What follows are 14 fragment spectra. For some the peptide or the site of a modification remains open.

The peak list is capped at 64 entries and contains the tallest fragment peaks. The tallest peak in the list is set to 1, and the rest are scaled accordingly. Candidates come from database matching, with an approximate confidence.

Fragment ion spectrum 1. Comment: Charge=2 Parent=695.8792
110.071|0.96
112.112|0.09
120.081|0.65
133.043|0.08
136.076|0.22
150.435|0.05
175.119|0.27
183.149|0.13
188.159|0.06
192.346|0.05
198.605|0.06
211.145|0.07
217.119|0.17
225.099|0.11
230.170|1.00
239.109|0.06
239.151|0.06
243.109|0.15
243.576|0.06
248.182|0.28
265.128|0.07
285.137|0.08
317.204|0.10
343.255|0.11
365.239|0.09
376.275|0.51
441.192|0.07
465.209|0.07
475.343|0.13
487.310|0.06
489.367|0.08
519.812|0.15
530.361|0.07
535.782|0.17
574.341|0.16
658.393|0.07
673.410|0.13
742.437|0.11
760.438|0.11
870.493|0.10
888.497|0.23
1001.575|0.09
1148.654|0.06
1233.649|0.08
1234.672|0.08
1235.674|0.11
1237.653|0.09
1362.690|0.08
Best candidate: [TMT6plex]-GVTSVSQIFHS - 99%
Share of listed intensity explained: 50% | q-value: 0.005 | Protein match: Plasma protease C1 inhibitor (SERPING1, P05155) | Specificity: one end was not made by the enzyme
Annotation: 243.109 [y2 +HS]; 487.310 [b3 +[TMT6plex]-GVT]; 574.341 [b4 +S]; 673.410 [b5 +V]; 760.438 [b6 +S]; 888.497 [b7 +Q]; 1001.575 [b8 +I]; 1148.654 [b9 +F]; 225.099 [y2-H2O]; 742.437 [b6-H2O]; 870.493 [b7-H2O]; 110.071 [H immonium]; 120.081 [F immonium]; 230.170 [intact tag]

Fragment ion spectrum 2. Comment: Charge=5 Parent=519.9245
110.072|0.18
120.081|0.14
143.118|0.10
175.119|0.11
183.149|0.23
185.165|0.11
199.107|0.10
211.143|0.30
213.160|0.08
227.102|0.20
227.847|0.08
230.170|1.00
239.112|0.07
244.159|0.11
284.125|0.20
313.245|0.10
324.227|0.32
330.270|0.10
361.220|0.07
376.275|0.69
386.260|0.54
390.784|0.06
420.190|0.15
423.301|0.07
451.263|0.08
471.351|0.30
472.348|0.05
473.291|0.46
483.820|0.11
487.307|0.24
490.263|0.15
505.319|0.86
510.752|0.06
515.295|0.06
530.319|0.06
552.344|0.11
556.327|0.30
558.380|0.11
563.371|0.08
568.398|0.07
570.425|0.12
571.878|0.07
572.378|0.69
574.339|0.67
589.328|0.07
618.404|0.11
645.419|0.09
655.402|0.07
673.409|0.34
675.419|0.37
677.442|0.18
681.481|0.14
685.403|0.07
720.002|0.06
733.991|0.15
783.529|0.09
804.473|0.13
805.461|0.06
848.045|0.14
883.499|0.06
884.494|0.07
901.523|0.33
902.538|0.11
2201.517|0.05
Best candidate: K[TMT6plex]DTVIK[TMT6plex]PLLVEPEGLEK[TMT6plex] - 85%; alternatively [TMT6plex]-KDTVIK[TMT6plex]PLLVEPEGLEK[TMT6plex] - 15%
These differ only in where the modification sits.
Share of listed intensity explained: 75% | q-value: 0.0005 | Protein match: Alpha-2-macroglobulin (A2M, P01023)
Annotation (best match): 376.275 [y1 +K[TMT6plex]]; 505.319 [y2 +E]; 618.404 [y3 +L]; 675.419 [y4 +G]; 804.473 [y5 +E]; 901.523 [y6 +P]; 451.263 [y6++]; 473.291 [b2 +K[TMT6plex]D]; 574.339 [b3 +T]; 673.409 [b4 +V]; 572.378 [b6++ +IK[TMT6plex]]; 677.442 [b8++ +PL]; 733.991 [b9++ +L]; 783.529 [b10++ +V]; 848.045 [b11++ +E]; 487.307 [y2-H2O]; 244.159 [y2-H2O++]; 883.499 [y6-H2O]; 884.494 [y6-NH3]; 556.327 [b3-H2O]; 655.402 [b4-H2O]; 563.371 [b6-H2O++]; 330.270 [a1]; 183.149 [internal PL-CO]; 185.165 [internal VI-CO]; 199.107 [internal EP-CO]; 211.143 [internal PL]; 213.160 [internal VI]; 227.102 [internal EP]; 284.125 [internal PEG]; 324.227 [internal PLL]; 471.351 [internal IK[TMT6plex]]; 681.481 [internal IK[TMT6plex]PL]; 230.170 [intact tag]

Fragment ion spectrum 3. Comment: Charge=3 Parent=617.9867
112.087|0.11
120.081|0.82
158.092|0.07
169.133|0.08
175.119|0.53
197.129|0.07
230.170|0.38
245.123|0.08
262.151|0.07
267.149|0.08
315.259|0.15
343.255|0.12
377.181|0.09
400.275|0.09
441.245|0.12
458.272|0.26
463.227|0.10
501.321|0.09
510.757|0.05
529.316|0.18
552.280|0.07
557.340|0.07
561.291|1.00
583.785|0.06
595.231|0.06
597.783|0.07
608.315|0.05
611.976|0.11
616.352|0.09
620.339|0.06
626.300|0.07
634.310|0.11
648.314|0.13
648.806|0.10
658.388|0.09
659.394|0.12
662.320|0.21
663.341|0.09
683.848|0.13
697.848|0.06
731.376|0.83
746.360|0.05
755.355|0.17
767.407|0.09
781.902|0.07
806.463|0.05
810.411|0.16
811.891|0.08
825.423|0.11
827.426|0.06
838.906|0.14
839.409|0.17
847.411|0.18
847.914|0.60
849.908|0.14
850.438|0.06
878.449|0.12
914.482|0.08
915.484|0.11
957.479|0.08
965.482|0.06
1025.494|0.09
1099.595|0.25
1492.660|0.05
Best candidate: no confident match

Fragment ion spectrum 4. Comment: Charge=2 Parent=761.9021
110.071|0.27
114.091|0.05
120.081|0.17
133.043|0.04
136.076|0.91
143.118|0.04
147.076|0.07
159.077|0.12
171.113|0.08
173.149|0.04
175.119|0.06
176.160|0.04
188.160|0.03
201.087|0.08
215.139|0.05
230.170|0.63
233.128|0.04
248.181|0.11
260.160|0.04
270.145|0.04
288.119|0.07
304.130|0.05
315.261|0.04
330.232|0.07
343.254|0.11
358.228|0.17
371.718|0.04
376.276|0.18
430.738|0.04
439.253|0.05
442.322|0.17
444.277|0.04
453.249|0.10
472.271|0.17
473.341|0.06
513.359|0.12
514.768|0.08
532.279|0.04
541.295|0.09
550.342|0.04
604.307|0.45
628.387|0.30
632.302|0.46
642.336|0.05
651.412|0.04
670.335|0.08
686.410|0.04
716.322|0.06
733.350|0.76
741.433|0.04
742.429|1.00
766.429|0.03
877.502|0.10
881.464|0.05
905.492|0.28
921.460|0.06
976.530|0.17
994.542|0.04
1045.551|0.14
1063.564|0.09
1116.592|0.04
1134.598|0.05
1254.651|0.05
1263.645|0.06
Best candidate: [TMT6plex]-LVADNYASAELGA - 99%
Share of listed intensity explained: 48% | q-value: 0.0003 | Protein match: Retinol-binding protein 3 (RBP3, P10745) | Specificity: one end was not made by the enzyme
Annotation: 147.076 [y2 +GA]; 260.160 [y3 +L]; 343.254 [b1 +[TMT6plex]-L]; 442.322 [b2 +V]; 513.359 [b3 +A]; 628.387 [b4 +D]; 742.429 [b5 +N]; 905.492 [b6 +Y]; 976.530 [b7 +A]; 1063.564 [b8 +S]; 1134.598 [b9 +A]; 1263.645 [b10 +E]; 1045.551 [b8-H2O]; 1116.592 [b9-H2O]; 315.261 [a1]; 877.502 [a6]; 288.119 [internal SAE]; 136.076 [Y immonium]; 230.170 [intact tag]

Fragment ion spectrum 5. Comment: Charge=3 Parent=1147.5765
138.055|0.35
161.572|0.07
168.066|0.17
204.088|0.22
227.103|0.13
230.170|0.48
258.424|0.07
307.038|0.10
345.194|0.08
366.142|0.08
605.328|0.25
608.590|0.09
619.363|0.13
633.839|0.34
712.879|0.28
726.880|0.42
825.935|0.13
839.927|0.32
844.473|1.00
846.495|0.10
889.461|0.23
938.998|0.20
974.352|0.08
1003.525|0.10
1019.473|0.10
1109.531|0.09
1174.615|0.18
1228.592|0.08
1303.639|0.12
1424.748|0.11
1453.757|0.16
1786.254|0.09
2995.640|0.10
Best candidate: [TMT6plex]-DTNK[TMT6plex]YEGWPEVVEMEGC[Carbamidomethyl]IPQK[TMT6plex]QD with an M+1 precursor - 99%
Share of listed intensity explained: 62% | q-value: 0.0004 | Protein match: Protein FAM3C (FAM3C, Q92520)
Annotation: 619.363 [y3 +K[TMT6plex]QD]; 844.473 [y5 +PQ]; 1174.615 [y8 +GC[Carbamidomethyl]I]; 1303.639 [y9 +E]; 345.194 [b1 +[TMT6plex]-D]; 605.328 [b6++]; 633.839 [b7++ +G]; 726.880 [b8++ +W]; 839.927 [b10++ +PE]; 889.461 [b11++ +V]; 938.998 [b12++ +V]; 1003.525 [b13++ +E]; 227.103 [internal PE]; 230.170 [intact tag]

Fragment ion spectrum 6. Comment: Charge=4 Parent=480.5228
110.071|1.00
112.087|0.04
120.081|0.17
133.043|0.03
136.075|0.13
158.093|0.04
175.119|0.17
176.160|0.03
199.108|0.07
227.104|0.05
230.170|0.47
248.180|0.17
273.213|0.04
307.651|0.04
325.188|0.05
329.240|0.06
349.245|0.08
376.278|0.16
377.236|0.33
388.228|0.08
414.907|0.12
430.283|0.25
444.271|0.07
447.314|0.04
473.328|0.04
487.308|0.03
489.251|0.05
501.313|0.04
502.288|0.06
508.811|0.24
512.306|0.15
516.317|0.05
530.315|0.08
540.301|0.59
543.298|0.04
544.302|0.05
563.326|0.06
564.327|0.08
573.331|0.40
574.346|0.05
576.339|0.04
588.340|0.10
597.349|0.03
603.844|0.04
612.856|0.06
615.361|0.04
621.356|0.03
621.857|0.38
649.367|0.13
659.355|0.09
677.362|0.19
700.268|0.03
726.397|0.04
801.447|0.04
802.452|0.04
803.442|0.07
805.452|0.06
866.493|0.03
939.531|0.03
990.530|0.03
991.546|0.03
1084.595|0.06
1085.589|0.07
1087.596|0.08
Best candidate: [TMT6plex]-FYHPEK[TMT6plex]ED[Dehydrated]GK[TMT6plex] - 80%; alternatively [TMT6plex]-FYHPEK[TMT6plex]E[Dehydrated]DGK[TMT6plex] - 5%
These differ only in where the modification sits.
Protein match: Complement C3 (C3, P01024)
Annotation (best match): 376.278 [y1 +K[TMT6plex]]; 530.315 [y3 +D[Dehydrated]G]; 659.355 [y4 +E]; 508.811 [y5++ +K[TMT6plex]]; 573.331 [y6++ +E]; 621.857 [y7++ +P]; 414.907 [y7+++]; 377.236 [b1 +[TMT6plex]-F]; 540.301 [b2 +Y]; 677.362 [b3 +H]; 564.327 [y6-H2O++]; 612.856 [y7-H2O++]; 349.245 [a1]; 512.306 [a2]; 649.367 [a3]; 199.108 [internal PE-CO]; 227.104 [internal PE]; 487.308 [internal EK[TMT6plex]]; 110.071 [H immonium]; 120.081 [F immonium]; 136.075 [Y immonium]; 230.170 [intact tag]

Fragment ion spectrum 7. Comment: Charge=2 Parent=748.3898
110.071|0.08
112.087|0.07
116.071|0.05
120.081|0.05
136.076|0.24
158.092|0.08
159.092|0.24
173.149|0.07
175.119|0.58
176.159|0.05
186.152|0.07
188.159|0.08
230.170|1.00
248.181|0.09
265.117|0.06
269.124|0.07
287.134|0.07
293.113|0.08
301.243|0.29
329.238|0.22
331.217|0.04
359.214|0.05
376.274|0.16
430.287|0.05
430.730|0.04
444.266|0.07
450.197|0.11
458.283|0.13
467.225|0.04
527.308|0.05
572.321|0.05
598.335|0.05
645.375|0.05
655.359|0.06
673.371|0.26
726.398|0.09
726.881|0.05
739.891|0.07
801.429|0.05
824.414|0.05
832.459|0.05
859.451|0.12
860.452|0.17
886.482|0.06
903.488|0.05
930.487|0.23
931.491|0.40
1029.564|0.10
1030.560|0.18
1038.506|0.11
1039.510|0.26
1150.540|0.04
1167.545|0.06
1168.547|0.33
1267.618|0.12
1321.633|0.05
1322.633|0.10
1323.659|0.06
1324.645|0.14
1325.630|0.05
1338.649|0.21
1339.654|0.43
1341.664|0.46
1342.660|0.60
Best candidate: [TMT6plex]-VEGGTWAVYER - 99%
Share of listed intensity explained: 44% | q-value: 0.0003 | Protein match: Gamma-crystallin S (CRYGS, P22914)
Annotation: 175.119 [y1 +R]; 467.225 [y3 +YE]; 1038.506 [y9]; 1167.545 [y10 +E]; 329.238 [b1 +[TMT6plex]-V]; 458.283 [b2 +E]; 572.321 [b4 +GG]; 673.371 [b5 +T]; 859.451 [b6 +W]; 930.487 [b7 +A]; 1029.564 [b8 +V]; 158.092 [y1-NH3]; 287.134 [y2-NH3]; 450.197 [y3-NH3]; 655.359 [b5-H2O]; 301.243 [a1]; 430.287 [a2]; 645.375 [a5]; 112.087 [R-NH3 immonium]; 136.076 [Y immonium]; 159.092 [W immonium]; 230.170 [intact tag]

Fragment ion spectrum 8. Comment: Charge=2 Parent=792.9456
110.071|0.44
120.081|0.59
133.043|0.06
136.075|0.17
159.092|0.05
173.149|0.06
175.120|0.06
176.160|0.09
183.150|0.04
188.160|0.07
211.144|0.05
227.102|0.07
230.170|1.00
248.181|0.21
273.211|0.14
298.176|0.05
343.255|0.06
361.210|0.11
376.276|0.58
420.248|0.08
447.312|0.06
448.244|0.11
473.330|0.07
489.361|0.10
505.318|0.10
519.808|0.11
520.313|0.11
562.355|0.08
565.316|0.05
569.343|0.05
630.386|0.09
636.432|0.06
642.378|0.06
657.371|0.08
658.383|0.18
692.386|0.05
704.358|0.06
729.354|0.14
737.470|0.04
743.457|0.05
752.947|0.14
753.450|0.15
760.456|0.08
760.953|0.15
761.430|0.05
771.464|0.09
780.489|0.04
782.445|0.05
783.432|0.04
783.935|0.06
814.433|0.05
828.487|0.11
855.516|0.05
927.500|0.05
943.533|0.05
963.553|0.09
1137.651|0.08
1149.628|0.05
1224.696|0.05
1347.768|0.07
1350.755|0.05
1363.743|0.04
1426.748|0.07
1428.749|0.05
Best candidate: [TMT6plex]-MSPILGYW[Dioxidation]K[TMT6plex] - 50%
Annotation: 376.276 [y1 +K[TMT6plex]]; 814.433 [y4 +GYW[Dioxidation]]; 1137.651 [y7 +PIL]; 1224.696 [y8 +S]; 361.210 [b1 +[TMT6plex]-M]; 448.244 [b2 +S]; 658.383 [b4 +PI]; 771.464 [b5 +L]; 828.487 [b6 +G]; 753.450 [b5-H2O]; 420.248 [a2]; 630.386 [a4]; 783.935 [p-H2O++]; 298.176 [internal SPI]; 136.075 [Y immonium]; 159.092 [W immonium]; 230.170 [intact tag]

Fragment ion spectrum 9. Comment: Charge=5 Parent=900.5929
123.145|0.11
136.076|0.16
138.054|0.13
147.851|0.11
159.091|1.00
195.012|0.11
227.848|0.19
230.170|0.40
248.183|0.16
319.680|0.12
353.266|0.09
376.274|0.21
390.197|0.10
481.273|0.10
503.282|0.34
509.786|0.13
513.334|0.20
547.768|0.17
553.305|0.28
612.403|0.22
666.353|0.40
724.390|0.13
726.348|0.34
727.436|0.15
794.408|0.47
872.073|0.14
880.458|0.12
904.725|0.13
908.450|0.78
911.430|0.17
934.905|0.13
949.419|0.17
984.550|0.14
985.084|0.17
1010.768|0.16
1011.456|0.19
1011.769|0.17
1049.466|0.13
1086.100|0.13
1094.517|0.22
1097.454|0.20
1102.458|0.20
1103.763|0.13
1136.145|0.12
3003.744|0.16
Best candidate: [TMT6plex]-C[Carbamidomethyl]IYQNWVC[Carbamidomethyl]DGEDDC[Carbamidomethyl]K[TMT6plex]DNGDEDGC[Carbamidomethyl]ESGPHDVHK[TMT6plex] with an M+1 precursor - 90%; alternatively [TMT6plex]-C[Carbamidomethyl]IYQNWVC[Carbamidomethyl]DGEDDC[Carbamidomethyl]K[TMT6plex]DN[Deamidated]GDEDGC[Carbamidomethyl]ESGPHDVHK[TMT6plex] - 10%
The extra dalton could be deamidation or an isotope peak.
Share of listed intensity explained: 64% | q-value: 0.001 | Protein match: Low-density lipoprotein receptor-related protein 2 (LRP2, P98164)
Annotation (best match): 376.274 [y1 +K[TMT6plex]]; 513.334 [y2 +H]; 612.403 [y3 +V]; 727.436 [y4 +D]; 481.273 [y6++ +PH]; 509.786 [y7++ +G]; 553.305 [y8++ +S]; 726.348 [y11++ +GC[Carbamidomethyl]E]; 872.073 [y19+++]; 1010.768 [y23+++]; 1102.458 [y25+++ +C[Carbamidomethyl]D]; 390.197 [b1 +[TMT6plex]-C[Carbamidomethyl]]; 503.282 [b2 +I]; 666.353 [b3 +Y]; 794.408 [b4 +Q]; 908.450 [b5 +N]; 1094.517 [b6 +W]; 880.458 [a5]; 136.076 [Y immonium]; 159.091 [W immonium]; 230.170 [intact tag]

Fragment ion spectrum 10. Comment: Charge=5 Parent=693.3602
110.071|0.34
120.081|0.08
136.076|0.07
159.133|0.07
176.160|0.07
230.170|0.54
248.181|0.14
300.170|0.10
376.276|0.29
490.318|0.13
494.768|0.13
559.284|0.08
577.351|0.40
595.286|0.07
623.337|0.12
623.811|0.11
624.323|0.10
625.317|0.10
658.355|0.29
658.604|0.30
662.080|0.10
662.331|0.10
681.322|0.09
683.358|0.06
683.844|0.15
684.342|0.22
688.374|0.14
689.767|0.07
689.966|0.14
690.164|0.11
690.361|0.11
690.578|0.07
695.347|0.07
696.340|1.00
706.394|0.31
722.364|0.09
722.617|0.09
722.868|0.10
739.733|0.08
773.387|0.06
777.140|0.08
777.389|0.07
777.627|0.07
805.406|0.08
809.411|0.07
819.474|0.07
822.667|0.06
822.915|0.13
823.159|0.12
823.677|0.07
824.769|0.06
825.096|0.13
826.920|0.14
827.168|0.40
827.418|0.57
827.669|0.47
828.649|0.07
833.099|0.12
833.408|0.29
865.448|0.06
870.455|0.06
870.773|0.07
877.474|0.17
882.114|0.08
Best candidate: [TMT6plex]-TYSDHPEK[TMT6plex]VNK[TMT6plex]DDEEFIESNK[TMT6plex] with a sodium ion in place of a proton (+21.982 Da); the site is not settled - 90%
Protein match: Ceruloplasmin (CP, P00450)
Annotation: 376.276 [y1 +K[TMT6plex]]; 490.318 [y2 +N]; 577.351 [y3 +S]; 706.394 [y4 +E]; 819.474 [y5 +I]; 559.284 [y7++ +E[Cation:Na]F]; 623.811 [y8++ +E]; 681.322 [y9++ +D]; 877.474 [y16+++]; 696.340 [b4]; 833.408 [b5 +H]; 739.733 [b13+++]; 833.099 [b15+++ +EE[Cation:Na]]; 882.114 [b16+++ +F]; 688.374 [y4-H2O]; 805.406 [a5]; 689.767 [p-H2O^5]; 689.966 [p-NH3^5]; 110.071 [H immonium]; 120.081 [F immonium]; 136.076 [Y immonium]; 230.170 [intact tag]; 690.164 [p-NH3^5 M+1]; 690.361 [p-NH3^5 M+2]

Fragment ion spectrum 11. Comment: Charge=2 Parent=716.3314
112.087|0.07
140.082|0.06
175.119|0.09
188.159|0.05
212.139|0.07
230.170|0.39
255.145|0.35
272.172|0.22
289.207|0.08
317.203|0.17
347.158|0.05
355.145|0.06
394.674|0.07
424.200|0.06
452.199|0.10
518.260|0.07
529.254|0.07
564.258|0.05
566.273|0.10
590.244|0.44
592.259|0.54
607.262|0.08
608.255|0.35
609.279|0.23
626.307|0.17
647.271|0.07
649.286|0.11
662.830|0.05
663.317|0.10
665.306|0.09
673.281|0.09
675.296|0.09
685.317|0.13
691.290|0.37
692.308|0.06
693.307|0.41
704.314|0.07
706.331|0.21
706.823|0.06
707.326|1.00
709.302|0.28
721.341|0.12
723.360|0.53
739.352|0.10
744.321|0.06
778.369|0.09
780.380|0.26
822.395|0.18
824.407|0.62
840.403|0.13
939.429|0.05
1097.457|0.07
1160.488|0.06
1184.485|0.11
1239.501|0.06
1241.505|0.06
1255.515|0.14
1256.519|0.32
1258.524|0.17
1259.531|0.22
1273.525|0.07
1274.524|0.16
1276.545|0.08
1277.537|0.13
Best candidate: [TMT6plex]-SC[Carbamidomethyl]DTP[Oxidation]PPC[Carbamidomethyl]PR - 50%
Annotation: 175.119 [y1 +R]; 272.172 [y2 +P]; 529.254 [y4 +PC[Carbamidomethyl]]; 626.307 [y5 +P]; 739.352 [y6 +P[Oxidation]]; 840.403 [y7 +T]; 317.203 [b1 +[TMT6plex]-S]; 592.259 [b3 +C[Carbamidomethyl]D]; 693.307 [b4 +T]; 1160.488 [b8]; 255.145 [y2-NH3]; 609.279 [y5-NH3]; 822.395 [y7-H2O]; 1097.457 [y9-H2O]; 675.296 [b4-H2O]; 289.207 [a1]; 707.326 [p-H2O++]; 355.145 [internal PPC[Carbamidomethyl]]; 452.199 [internal PPC[Carbamidomethyl]P]; 112.087 [R-NH3 immonium]; 230.170 [intact tag]

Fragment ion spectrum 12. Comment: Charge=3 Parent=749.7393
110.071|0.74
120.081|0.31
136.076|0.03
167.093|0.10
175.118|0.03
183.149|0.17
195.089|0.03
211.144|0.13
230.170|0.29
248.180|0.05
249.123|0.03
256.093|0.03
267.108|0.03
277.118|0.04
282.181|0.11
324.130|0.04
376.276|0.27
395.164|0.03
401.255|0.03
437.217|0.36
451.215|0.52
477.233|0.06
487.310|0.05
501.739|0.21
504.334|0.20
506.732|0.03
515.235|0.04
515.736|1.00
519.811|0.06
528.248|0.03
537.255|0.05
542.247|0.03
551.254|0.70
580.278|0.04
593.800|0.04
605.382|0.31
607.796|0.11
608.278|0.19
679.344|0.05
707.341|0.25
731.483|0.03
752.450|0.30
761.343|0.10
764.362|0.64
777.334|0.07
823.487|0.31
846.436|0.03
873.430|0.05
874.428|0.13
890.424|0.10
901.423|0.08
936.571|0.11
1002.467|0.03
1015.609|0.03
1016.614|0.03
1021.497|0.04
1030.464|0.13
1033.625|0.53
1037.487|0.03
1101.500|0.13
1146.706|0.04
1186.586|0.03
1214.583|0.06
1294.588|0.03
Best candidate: [TMT6plex]-SC[Carbamidomethyl]MVGHEALPLAFTQK[TMT6plex] - 99%
Share of listed intensity explained: 84% | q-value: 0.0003 | Specificity: one end was not made by the enzyme
Annotation: 376.276 [y1 +K[TMT6plex]]; 504.334 [y2 +Q]; 605.382 [y3 +T]; 752.450 [y4 +F]; 823.487 [y5 +A]; 936.571 [y6 +L]; 1033.625 [y7 +P]; 1146.706 [y8 +L]; 477.233 [b2 +[TMT6plex]-SC[Carbamidomethyl]]; 608.278 [b3 +M]; 707.341 [b4 +V]; 764.362 [b5 +G]; 901.423 [b6 +H]; 451.215 [b6++]; 1030.464 [b7 +E]; 515.736 [b7++]; 1101.500 [b8 +A]; 551.254 [b8++]; 1214.583 [b9 +L]; 607.796 [b9++]; 487.310 [y2-NH3]; 1015.609 [y7-H2O]; 506.732 [b7-H2O++]; 542.247 [b8-H2O++]; 580.278 [a3]; 679.344 [a4]; 873.430 [a6]; 1002.467 [a7]; 1186.586 [a9]; 167.093 [internal GH-CO]; 183.149 [internal LP-CO]; 195.089 [internal GH]; 211.144 [internal LP]; 249.123 [internal FT]; 267.108 [internal HE]; 282.181 [internal ALP]; 324.130 [internal GHE]; 110.071 [H immonium]; 120.081 [F immonium]; 230.170 [intact tag]; 1016.614 [y7-H2O M+1]

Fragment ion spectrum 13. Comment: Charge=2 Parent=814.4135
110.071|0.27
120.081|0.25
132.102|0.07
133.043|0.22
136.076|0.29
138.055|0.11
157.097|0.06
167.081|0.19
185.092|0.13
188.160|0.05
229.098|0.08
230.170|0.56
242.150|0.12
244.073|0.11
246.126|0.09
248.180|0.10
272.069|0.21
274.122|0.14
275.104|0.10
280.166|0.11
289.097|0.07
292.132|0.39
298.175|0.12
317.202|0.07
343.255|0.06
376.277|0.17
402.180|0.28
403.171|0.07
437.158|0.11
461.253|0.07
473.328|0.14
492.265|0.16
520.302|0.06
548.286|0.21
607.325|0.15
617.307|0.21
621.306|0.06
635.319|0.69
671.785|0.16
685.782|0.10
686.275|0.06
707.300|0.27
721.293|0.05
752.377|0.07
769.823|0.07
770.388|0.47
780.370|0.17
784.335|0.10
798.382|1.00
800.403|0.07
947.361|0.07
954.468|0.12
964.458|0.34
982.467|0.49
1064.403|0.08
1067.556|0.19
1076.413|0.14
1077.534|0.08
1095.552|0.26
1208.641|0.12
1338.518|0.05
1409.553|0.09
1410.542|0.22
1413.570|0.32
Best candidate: [TMT6plex]-SSGSSYPSLLQC[Carbamidomethyl]L - 99%
Share of listed intensity explained: 59% | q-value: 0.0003 | Protein match: Trypsin (P00761) | Specificity: one end was not made by the enzyme
Annotation: 132.102 [y1 +L]; 292.132 [y2 +C[Carbamidomethyl]]; 317.202 [b1 +[TMT6plex]-S]; 461.253 [b3 +SG]; 548.286 [b4 +S]; 635.319 [b5 +S]; 798.382 [b6 +Y]; 982.467 [b8 +PS]; 1095.552 [b9 +L]; 1208.641 [b10 +L]; 274.122 [y2-H2O]; 402.180 [y3-H2O]; 617.307 [b5-H2O]; 780.370 [b6-H2O]; 964.458 [b8-H2O]; 1077.534 [b9-H2O]; 607.325 [a5]; 770.388 [a6]; 954.468 [a8]; 1067.556 [a9]; 280.166 [internal PSL-H2O]; 298.175 [internal PSL]; 133.043 [C(cam) immonium]; 136.076 [Y immonium]; 230.170 [intact tag]

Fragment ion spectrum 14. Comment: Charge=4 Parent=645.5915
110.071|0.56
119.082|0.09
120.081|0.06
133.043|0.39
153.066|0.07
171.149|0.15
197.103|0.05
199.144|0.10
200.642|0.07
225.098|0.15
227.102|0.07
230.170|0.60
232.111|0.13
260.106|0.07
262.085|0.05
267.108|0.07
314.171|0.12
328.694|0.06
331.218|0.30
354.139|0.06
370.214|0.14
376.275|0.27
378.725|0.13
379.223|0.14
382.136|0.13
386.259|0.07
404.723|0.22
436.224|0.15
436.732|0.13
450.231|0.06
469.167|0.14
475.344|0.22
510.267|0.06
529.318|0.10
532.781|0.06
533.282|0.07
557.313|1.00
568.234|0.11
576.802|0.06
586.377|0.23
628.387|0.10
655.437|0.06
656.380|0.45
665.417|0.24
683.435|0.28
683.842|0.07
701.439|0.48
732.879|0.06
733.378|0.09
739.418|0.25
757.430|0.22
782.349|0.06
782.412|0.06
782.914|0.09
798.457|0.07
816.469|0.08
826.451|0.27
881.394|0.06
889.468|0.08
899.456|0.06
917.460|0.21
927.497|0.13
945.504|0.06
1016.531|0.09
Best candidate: [TMT6plex]-TPEVTC[Carbamidomethyl]VVVDVSHE[Dehydrated]DPEVK[TMT6plex] - 40%; alternatively [TMT6plex]-TPEVTC[Carbamidomethyl]VVVDVSHED[Dehydrated]PEVK[TMT6plex] - 25%; alternatively [TMT6plex]-TPEVTC[Carbamidomethyl]VVVD[Dehydrated]VSHEDPEVK[TMT6plex] - 10%; alternatively [TMT6plex]-TPEVTC[Carbamidomethyl]VVVDVS[Dehydrated]HEDPEVK[TMT6plex] - 10%
These differ only in where the modification sits.
Annotation (best match): 376.275 [y1 +K[TMT6plex]]; 475.344 [y2 +V]; 701.439 [y4 +PE]; 816.469 [y5 +D]; 927.497 [y6 +E[Dehydrated]]; 532.781 [y7++ +H]; 732.879 [y11++]; 782.412 [y12++ +V]; 331.218 [b1 +[TMT6plex]-T]; 557.313 [b3 +PE]; 656.380 [b4 +V]; 757.430 [b5 +T]; 917.460 [b6 +C[Carbamidomethyl]]; 1016.531 [b7 +V]; 586.377 [y3-H2O]; 683.435 [y4-H2O]; 798.457 [y5-H2O]; 739.418 [b5-H2O]; 899.456 [b6-H2O]; 529.318 [a3]; 628.387 [a4]; 889.468 [a6]; 171.149 [internal VV-CO]; 197.103 [internal SH-CO]; 199.144 [internal VV]; 225.098 [internal SH]; 227.102 [internal PE]; 232.111 [internal C[Carbamidomethyl]V-CO]; 260.106 [internal C[Carbamidomethyl]V]; 262.085 [internal TC[Carbamidomethyl]]; 314.171 [internal VVD]; 110.071 [H immonium]; 133.043 [C(cam) immonium]; 230.170 [intact tag]; 533.282 [y7++ M+1]; 733.378 [y11++ M+1]; 782.914 [y12++ M+1]

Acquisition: Organism: Homo sapiens. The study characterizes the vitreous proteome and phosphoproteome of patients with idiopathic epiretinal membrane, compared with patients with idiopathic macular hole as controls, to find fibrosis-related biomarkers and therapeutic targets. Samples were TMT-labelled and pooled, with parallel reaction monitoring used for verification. Conditions of this sample: material: vitreous humor. Digestion of the proteins employed trypsin. Data were collected with HCD fragmentation on Orbitrap Exploris 480.